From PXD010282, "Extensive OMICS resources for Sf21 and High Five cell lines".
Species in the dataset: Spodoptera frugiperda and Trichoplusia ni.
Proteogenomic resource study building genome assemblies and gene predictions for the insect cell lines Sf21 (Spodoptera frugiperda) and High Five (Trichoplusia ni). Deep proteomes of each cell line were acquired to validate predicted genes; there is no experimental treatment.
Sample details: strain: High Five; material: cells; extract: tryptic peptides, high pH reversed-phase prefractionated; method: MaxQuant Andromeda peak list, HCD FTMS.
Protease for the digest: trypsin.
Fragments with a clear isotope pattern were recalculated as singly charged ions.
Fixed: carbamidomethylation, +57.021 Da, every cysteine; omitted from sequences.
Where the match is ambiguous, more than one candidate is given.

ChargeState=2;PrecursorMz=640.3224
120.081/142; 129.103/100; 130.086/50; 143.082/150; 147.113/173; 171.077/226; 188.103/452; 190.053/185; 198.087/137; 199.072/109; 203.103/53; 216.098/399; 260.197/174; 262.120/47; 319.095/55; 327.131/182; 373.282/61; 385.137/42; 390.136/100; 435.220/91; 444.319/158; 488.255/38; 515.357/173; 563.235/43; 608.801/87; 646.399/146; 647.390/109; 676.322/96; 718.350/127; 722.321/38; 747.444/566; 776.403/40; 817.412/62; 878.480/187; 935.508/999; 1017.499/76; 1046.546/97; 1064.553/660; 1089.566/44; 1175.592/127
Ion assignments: 147.113 y1, 260.197 y2, 373.282 y3, 444.319 y4, 515.357 y5, 646.399 y6, 747.444 y7, 878.480 y8, 935.508 y9, 1064.553 y10, 216.098 b2, 129.103 y1-H2O, 130.086 y1-NH3, 1046.546 y10-H2O, 198.087 b2-H2O, 199.072 b2-NH3, 327.131 b3-H2O, 385.137 b4-NH3, 188.103 a2, 143.082 internal AA
Plausible peptides:
1. NTEGMTMAALLK (99%)
Chemical formula: C53H94N14O18S2
Error: -0.7 ppm
Bonds covered: 10 of 11
Protein: Uncharacterized protein LOC113503382 (LOC113503382, A0A7E5WK78)
Measured neutral mass: 1278.630 Da